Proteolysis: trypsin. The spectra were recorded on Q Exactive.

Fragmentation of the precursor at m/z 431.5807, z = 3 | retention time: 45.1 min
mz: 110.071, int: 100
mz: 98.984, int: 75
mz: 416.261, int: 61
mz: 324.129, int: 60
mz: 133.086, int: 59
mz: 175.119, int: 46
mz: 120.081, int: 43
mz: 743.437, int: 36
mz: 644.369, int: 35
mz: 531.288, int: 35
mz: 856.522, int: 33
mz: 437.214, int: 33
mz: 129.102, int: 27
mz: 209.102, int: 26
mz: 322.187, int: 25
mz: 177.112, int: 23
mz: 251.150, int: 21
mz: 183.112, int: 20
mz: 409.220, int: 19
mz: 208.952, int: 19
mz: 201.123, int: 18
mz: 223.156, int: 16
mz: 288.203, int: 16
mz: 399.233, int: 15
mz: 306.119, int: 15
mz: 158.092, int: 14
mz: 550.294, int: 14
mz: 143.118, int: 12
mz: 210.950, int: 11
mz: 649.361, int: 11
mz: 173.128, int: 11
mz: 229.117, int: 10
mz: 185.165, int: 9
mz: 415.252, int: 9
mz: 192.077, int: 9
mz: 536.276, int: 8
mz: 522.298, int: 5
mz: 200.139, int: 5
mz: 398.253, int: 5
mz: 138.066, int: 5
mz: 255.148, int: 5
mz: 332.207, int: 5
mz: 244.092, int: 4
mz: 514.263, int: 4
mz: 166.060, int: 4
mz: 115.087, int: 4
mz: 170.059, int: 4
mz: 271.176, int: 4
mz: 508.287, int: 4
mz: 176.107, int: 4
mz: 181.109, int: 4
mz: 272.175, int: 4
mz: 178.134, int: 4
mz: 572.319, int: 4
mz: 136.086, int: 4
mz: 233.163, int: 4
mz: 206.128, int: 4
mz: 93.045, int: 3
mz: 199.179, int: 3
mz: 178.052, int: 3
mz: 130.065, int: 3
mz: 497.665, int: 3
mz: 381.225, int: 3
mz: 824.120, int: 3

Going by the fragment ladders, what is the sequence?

Taking the precursor at m/z 431.5807 with its charge of 3+, we get a neutral mass of 1291.720 Da.

y ladder as read from the C-terminus, with water plus a proton (19.018) as the base:
y1 175.119: +156.101 = R
y2 288.203: +113.084 = L/I
y3 416.261: +128.058 = Q
y4 531.288: +115.027 = D
y5 644.369: +113.081 = L/I
y6 743.437: +99.068 = V
y7 856.522: +113.085 = L/I
What is left from the last y ion to MH+: 436.21 = an unassigned stretch

b-ion ladder, read starting at the N-terminus, from a single proton (1.007):
b2 229.117: +228.110 = perhaps D + L/I, or E + V, or M + P (order unknown)
b4 437.214: +208.097 = perhaps A + H (order unknown)
b5 550.294: +113.080 = L/I
b6 649.361: +99.067 = V

From these steps alone: {228.110}{208.097}LVLDQLR. Any L could be I.

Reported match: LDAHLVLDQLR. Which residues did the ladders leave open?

228.110 = LD (calculated 228.111)
208.097 = AH (calculated 208.096)
Peptide mass: 1291.725 Da (calculated).

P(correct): 99%
Labelled peaks:
175.12  y1
288.20  y2
416.26  y3
531.29  y4
644.37  y5
743.44  y6
856.52  y7
229.12  b2
437.21  b4
550.29  b5
649.36  b6
158.09  y1-NH3
271.18  y2-NH3
399.23  y3-NH3
514.26  y4-NH3
201.12  a2
409.22  a4
522.30  a5
181.11  internal AH-CO
209.10  internal AH
223.16  internal HL-CO
244.09  internal DQ
251.15  internal HL
322.19  internal AHL
324.13  internal DAH
110.07  Imm-H